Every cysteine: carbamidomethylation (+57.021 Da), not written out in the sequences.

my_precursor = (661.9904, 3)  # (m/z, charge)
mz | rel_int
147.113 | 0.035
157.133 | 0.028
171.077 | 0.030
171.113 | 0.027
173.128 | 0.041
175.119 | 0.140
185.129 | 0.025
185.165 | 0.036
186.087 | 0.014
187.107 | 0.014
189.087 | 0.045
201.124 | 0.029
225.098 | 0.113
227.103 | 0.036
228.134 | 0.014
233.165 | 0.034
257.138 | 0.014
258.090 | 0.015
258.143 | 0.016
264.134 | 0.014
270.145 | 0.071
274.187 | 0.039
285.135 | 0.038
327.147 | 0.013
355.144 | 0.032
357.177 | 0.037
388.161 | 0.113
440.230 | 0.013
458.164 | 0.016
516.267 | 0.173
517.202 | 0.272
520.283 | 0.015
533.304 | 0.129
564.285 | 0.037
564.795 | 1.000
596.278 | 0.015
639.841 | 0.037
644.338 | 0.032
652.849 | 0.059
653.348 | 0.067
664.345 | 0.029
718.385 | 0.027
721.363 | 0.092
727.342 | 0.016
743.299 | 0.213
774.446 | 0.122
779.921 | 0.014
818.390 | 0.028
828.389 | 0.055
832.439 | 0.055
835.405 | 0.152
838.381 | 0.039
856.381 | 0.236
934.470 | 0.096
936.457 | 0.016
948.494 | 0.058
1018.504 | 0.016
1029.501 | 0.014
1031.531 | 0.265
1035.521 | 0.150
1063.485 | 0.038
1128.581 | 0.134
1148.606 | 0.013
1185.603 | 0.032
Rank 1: SQ(+0.98)YHPELPPCLQGTTVR
How sure: 0.95
Other possibilities: none close
Mods: deamidation on Q2; Formula: C86H134N24O28S; Calculated monoisotopic mass: 1982.9520 Da; Error: -1.3 ppm; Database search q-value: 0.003; Precursor neutral mass: 1982.949 Da
What each peak is:
173.128,internal TV-CO
175.119,y1
186.087,internal QG
189.087,a2
201.124,internal TV
227.103,internal PE
258.090,internal PC
274.187,y2
355.144,internal PPC
516.267,y9 2+
517.202,b4
533.304,y5
564.795,y10 2+
644.338,y6-NH3
743.299,b6
774.446,y7
828.389,a7
856.381,b7
934.470,y8
1031.531,y9
1128.581,y10

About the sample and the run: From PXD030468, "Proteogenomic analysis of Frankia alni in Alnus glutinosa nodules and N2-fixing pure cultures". Experimental condition: organism: Frankia alni; strain: ACN14a. The digestion used trypsin. For these measurements the instrument was Q Exactive HF.